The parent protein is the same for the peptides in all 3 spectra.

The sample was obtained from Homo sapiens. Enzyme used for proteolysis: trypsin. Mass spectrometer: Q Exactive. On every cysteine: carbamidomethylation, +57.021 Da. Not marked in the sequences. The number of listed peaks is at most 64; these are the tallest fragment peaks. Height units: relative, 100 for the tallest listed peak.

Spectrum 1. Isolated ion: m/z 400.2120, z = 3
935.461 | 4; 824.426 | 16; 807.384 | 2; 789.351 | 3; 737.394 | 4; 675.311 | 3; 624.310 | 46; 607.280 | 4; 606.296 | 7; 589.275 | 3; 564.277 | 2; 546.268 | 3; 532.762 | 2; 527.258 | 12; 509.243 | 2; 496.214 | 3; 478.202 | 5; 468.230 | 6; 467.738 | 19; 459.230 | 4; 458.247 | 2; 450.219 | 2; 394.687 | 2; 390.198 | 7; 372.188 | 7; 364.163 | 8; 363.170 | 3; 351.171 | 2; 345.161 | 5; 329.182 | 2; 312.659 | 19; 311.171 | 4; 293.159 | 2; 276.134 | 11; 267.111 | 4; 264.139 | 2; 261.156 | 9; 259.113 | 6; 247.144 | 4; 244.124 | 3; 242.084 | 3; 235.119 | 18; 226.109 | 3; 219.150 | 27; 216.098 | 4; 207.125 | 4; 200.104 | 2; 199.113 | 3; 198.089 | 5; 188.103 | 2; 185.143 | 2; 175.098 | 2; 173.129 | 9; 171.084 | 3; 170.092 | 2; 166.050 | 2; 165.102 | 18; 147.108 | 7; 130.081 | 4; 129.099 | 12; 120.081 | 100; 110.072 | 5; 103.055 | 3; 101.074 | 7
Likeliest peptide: VFQSLPHENK [confident, 99%]
Identified fragments: 110.07 [H immonium] | 120.08 [F immonium] | 188.10 [int. QS-28] | 198.09 [int. QS-18] | 207.13 [int. PH-28] | 216.10 [int. QS] | 219.15 [a2] | 235.12 [int. PH] | 247.14 [b2] | 261.16 [y2] | 267.11 [int. HE] | 276.13 [int. FQ] | 311.17 [int. QSL-18] | 312.66 [y5(2+)] | 329.18 [int. QSL] | 364.16 [int. PHE] | 372.19 [y3-18] | 390.20 [y3] | 467.74 [y8-18(2+)] | 468.23 [y8-17(2+)] | 478.20 [int. PHEN] | 509.24 [y4-18] | 527.26 [y4] | 606.30 [y5-18] | 607.28 [y5-17] | 624.31 [y5] | 737.39 [y6] | 824.43 [y7] | 935.46 [y8-17]

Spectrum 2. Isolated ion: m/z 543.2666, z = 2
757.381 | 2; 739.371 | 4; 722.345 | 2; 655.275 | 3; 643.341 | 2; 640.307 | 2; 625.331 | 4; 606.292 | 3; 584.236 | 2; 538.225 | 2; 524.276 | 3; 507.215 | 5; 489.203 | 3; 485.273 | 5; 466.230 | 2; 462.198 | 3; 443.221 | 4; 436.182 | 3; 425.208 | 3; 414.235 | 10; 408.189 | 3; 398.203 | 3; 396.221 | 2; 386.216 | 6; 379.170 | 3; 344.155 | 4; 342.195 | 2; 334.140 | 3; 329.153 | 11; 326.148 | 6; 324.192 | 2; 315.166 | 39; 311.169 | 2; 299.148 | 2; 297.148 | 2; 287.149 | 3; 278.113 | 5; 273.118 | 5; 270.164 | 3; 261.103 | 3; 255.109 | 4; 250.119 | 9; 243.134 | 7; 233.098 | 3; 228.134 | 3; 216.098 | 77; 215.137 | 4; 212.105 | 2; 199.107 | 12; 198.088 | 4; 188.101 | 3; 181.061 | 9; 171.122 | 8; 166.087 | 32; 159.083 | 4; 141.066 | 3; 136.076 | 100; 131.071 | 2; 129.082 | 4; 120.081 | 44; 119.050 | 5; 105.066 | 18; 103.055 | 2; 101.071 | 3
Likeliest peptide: SQVVAGTNYF [confident, 99%]
Identified fragments: 101.07 [Q immonium] | 120.08 [F immonium] | 136.08 [Y immonium] | 166.09 [y1] | 188.10 [a2] | 198.09 [b2-18] | 216.10 [b2] | 228.13 [int. QV] | 250.12 [int. NY-28] | 255.11 [int. GTN-18] | 273.12 [int. GTN] | 278.11 [int. NY] | 315.17 [b3] | 329.15 [y2] | 344.16 [int. AGTN] | 396.22 [b4-18] | 414.24 [b4] | 436.18 [int. GTNY] | 485.27 [b5] | 584.24 [y5-17] | 625.33 [b7-18] | 643.34 [b7] | 655.28 [y6-17] | 739.37 [b8-18] | 757.38 [b8]

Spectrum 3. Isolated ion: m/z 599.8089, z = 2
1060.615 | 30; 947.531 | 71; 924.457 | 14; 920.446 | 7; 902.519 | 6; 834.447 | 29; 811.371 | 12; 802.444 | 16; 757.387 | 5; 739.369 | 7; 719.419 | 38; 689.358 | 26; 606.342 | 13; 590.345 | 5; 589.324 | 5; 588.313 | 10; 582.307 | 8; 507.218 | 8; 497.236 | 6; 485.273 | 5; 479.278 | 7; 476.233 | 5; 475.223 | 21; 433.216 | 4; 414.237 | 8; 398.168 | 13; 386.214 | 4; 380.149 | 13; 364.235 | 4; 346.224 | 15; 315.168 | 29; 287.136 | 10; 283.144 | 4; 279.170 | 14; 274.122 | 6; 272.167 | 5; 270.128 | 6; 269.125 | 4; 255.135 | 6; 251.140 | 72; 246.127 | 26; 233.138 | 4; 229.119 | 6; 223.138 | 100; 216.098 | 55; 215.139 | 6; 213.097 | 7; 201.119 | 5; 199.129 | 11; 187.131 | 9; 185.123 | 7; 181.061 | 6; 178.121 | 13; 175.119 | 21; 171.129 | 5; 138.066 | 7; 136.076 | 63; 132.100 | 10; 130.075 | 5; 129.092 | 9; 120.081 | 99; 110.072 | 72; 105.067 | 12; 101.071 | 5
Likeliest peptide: SQVVAGTNYFI [confident, 99%]
Identified fragments: 101.07 [Q immonium] | 120.08 [F immonium] | 132.10 [y1] | 136.08 [Y immonium] | 216.10 [b2] | 279.17 [y2] | 315.17 [b3] | 414.24 [b4] | 485.27 [b5] | 739.37 [b8-18] | 757.39 [b8] | 920.45 [b9]

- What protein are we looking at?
  Cystatin-B (CSTB, P04080).

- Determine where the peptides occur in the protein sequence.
  SQVVAGTNYF (45-54), SQVVAGTNYFI (45-55), VFQSLPHENK (69-78).

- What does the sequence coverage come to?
  21%, that is 21 of 98 residues.